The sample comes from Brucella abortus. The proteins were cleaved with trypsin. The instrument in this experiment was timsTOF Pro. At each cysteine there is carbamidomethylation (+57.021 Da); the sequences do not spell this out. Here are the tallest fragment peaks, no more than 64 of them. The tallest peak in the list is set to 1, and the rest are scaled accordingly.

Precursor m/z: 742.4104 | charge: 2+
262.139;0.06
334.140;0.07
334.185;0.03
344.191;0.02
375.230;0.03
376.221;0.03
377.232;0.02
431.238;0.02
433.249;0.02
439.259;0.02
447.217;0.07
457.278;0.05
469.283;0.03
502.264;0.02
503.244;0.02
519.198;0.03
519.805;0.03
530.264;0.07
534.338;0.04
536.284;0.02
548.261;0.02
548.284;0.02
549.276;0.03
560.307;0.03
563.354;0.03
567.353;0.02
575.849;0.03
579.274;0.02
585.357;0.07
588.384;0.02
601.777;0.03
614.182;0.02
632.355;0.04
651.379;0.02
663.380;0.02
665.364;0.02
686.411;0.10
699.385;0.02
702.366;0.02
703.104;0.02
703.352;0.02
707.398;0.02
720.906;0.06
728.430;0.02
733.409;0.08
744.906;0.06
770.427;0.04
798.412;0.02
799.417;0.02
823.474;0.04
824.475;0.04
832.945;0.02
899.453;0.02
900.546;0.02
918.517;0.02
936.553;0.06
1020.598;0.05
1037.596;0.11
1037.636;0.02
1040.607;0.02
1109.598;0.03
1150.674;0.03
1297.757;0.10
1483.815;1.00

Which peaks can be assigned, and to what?
262.139 y2; 375.230 y3; 585.357 y5; 686.411 y6; 823.474 y7; 936.553 y8; 1037.596 y9; 1150.674 y10; 575.849 y10(2+); 1297.757 y11; 334.140 b3; 447.217 b4; 548.261 b5; 798.412 b7; 899.453 b8; 1109.598 b10; 567.353 y5-H2O; 530.264 b5-H2O; 733.409 precursor-H2O(2+); 1483.815 precursor; 824.475 y7 iso1

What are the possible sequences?
1. ADFITLHTPLIDK | 99%

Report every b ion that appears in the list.
b3, b4, b5, b7, b8 and b10.

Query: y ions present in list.
y2, y3, y5, y6, y7, y8, y9, y10 and y11.

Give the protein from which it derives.
D-3-phosphoglycerate dehydrogenase (serA-1, Q57BJ5), residues 198 to 210.